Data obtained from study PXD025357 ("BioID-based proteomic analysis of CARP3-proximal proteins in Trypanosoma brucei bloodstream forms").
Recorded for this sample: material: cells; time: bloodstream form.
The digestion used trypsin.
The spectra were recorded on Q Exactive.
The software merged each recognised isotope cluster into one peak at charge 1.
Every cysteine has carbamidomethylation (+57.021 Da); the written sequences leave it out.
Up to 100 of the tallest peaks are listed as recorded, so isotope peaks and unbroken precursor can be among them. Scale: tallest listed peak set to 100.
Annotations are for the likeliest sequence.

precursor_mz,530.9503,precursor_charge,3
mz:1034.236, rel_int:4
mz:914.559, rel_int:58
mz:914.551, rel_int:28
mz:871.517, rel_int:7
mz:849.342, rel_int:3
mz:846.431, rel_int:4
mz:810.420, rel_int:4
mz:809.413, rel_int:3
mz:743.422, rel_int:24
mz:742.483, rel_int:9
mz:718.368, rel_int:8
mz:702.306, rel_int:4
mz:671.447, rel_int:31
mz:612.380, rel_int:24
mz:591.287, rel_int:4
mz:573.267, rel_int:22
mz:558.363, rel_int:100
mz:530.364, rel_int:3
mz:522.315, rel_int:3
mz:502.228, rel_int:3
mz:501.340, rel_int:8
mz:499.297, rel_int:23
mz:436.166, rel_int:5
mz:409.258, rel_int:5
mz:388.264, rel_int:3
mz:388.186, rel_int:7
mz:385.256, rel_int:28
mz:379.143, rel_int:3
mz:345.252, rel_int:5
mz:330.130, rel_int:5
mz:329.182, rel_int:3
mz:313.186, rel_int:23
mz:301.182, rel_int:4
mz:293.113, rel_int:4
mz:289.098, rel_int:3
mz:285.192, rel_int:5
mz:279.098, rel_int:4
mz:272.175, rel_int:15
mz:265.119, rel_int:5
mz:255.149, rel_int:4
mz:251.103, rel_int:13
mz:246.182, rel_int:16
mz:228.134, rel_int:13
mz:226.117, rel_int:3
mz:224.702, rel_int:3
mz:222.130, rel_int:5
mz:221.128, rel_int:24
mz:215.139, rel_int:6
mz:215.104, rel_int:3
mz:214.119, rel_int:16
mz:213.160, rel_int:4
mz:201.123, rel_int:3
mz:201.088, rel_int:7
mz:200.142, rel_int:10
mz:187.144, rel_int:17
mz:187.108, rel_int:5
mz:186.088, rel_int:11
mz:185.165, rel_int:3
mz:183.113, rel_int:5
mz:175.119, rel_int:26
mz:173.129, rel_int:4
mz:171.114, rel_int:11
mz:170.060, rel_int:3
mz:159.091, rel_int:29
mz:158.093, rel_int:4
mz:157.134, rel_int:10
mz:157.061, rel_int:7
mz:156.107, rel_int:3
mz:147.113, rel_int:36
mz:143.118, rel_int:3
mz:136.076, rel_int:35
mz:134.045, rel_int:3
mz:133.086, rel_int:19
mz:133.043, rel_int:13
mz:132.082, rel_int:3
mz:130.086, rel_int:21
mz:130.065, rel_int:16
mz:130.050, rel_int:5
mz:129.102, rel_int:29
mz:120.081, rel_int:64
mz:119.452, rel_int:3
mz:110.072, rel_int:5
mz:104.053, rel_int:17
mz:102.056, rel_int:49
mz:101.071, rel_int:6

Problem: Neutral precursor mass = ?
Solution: From (m/z − 1.00728) × 3 we get 1589.829 Da.

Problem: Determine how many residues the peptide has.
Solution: 15 residues long.

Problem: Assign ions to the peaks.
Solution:
mz,ion
102.056,a1+
129.102,y1-H2O+
130.086,y1-NH3+
136.076,imm(Y)
147.113,y1+
173.129,y3++
214.119,internal GGV
228.134,internal LGG
246.182,y2+
265.119,a2+
293.113,b2+
313.186,internal GGVV
330.130,internal AEE
345.252,y3+
388.186,b3-H2O+
501.340,y5+
502.228,b4-H2O+
558.363,y6+
573.267,b5-H2O+
671.447,y7+
702.306,b6-H2O+
742.483,y8+
871.517,y9+

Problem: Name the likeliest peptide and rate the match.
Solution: EYLNAEEALGGVVVK
Reliability: 99%
Alternative assignments: none in contention

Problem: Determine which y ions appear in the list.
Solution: y1, y2, y3, y5, y6, y7, y8 and y9.

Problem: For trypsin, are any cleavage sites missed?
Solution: Zero missed sites.